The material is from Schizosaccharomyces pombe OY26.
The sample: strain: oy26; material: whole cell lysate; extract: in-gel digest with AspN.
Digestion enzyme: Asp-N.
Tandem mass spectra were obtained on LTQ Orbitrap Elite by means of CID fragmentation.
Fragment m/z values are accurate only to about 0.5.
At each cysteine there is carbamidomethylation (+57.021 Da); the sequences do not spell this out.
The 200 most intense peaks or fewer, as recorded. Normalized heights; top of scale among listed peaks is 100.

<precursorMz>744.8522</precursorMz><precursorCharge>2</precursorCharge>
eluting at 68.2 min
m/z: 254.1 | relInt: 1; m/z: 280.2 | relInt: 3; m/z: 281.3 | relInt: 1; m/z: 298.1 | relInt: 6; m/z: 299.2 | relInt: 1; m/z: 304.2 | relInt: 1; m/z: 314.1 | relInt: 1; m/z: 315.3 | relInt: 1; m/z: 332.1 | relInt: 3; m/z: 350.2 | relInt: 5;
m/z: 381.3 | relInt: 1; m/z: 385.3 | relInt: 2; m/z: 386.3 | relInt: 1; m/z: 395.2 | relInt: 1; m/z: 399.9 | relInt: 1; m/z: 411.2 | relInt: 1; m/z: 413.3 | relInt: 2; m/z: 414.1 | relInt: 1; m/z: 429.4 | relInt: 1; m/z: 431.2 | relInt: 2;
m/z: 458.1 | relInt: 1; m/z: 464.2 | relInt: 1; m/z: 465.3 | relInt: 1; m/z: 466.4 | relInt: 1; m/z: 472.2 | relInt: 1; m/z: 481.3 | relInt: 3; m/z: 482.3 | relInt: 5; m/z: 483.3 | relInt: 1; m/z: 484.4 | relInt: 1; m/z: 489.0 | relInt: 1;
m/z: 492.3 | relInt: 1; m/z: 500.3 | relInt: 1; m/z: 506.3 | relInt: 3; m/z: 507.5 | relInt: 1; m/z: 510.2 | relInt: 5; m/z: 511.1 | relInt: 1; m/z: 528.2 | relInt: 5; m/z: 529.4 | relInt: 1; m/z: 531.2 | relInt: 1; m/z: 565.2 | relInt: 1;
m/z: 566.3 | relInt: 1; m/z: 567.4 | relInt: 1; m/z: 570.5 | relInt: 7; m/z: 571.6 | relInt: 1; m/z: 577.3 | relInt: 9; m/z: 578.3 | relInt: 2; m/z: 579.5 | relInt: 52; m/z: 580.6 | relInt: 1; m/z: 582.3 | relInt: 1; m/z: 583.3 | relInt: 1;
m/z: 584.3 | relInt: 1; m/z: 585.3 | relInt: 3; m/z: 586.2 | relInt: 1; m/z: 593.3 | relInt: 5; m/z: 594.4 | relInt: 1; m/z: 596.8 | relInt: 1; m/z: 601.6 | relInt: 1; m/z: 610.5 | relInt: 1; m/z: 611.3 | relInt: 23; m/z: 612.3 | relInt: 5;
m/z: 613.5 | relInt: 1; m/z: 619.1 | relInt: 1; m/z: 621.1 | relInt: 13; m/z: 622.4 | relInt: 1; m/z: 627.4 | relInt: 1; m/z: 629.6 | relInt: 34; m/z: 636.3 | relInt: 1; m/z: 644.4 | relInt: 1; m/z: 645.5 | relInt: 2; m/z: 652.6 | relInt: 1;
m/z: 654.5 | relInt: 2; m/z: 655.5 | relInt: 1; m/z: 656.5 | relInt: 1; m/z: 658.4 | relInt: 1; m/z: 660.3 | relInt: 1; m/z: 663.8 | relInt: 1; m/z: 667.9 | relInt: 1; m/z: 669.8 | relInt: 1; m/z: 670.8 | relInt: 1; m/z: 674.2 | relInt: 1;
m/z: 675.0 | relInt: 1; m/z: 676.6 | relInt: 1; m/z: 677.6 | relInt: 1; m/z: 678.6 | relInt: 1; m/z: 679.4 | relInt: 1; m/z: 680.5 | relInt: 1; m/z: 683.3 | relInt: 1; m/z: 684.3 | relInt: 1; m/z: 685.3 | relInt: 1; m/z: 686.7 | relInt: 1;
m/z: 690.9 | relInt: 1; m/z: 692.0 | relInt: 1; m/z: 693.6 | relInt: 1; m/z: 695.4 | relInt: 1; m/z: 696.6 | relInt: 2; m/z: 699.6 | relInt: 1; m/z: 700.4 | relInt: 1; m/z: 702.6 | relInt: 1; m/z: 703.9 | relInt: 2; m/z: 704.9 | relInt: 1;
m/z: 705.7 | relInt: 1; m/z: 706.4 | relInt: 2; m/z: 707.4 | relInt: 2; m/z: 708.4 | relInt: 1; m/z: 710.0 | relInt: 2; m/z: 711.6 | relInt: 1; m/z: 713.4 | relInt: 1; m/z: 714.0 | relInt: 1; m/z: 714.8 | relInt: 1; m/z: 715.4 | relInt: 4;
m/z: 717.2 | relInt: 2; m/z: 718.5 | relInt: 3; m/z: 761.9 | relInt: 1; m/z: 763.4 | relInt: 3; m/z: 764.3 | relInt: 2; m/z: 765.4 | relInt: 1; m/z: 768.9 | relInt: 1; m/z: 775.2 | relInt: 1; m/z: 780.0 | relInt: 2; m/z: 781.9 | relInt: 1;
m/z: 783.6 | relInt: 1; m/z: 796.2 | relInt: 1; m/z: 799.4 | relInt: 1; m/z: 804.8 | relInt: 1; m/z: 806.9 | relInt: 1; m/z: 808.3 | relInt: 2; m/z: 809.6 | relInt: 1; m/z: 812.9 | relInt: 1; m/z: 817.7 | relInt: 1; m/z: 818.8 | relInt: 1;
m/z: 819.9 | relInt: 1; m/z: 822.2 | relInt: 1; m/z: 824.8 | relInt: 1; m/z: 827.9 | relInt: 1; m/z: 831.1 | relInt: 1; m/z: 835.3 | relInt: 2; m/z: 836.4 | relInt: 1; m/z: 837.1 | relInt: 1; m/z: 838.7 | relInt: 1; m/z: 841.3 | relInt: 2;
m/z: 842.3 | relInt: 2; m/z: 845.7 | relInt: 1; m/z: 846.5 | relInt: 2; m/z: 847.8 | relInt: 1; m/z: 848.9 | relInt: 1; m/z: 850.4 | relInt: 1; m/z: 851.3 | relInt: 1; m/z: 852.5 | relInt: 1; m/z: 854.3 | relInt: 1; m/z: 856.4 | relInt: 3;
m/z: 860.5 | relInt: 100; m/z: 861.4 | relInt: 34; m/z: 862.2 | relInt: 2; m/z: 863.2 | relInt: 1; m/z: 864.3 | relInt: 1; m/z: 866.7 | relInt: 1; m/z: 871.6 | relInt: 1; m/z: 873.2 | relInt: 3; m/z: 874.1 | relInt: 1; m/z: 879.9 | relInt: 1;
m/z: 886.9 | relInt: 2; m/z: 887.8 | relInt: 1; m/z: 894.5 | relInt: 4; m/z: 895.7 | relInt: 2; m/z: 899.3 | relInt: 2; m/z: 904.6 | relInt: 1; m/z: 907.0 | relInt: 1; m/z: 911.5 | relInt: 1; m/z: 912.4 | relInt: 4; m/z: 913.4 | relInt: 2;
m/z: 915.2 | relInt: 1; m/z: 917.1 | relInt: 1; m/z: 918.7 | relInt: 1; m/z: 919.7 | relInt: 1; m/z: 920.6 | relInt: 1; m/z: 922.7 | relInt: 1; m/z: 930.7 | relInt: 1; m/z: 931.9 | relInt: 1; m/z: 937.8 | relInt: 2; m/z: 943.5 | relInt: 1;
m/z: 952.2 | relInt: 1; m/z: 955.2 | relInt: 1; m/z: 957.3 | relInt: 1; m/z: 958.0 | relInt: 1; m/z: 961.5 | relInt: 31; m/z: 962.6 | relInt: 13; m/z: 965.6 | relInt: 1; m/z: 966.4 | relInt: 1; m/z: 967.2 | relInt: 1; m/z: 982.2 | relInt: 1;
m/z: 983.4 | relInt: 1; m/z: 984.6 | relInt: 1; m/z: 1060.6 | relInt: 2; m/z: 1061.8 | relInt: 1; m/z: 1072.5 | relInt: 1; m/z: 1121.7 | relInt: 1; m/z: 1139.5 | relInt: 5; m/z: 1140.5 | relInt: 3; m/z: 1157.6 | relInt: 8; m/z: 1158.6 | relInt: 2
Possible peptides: {"DDTPVTPGEARPAY": "99%"}
Modified residues: none
Theoretical neutral mass: 1487.6892 Da
Share of listed intensity explained: 65%
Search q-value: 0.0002
Protein match: Probable sphingolipid long chain base-responsive protein pil1 (pil1, O74960)
Taxon: Schizosaccharomyces pombe
Residues whose order the peaks leave open: G8-E9, P12-Y14
Fragment annotation: y3 (350.2); y4 (506.3); y5 (577.3); y7 (763.4); y8 (860.5); y9 (961.5); y9++ (481.3); y10 (1060.6); y11 (1157.6); y11++ (579.5); y12++ (629.6); b3 (332.1); b5 (528.2); b9 (912.4); b11 (1139.5); y12-H2O++ (621.1); b5-H2O (510.2); b6-H2O (611.3); b9-H2O (894.5); b5-H2O 13C (511.1); b5 13C (529.4); y5 13C (578.3); y7 13C (764.3); y8 13C (861.4); b9-H2O 13C (895.7); b9 13C (913.4); y9 13C (962.6); y10 13C (1061.8); y11 13C (1158.6)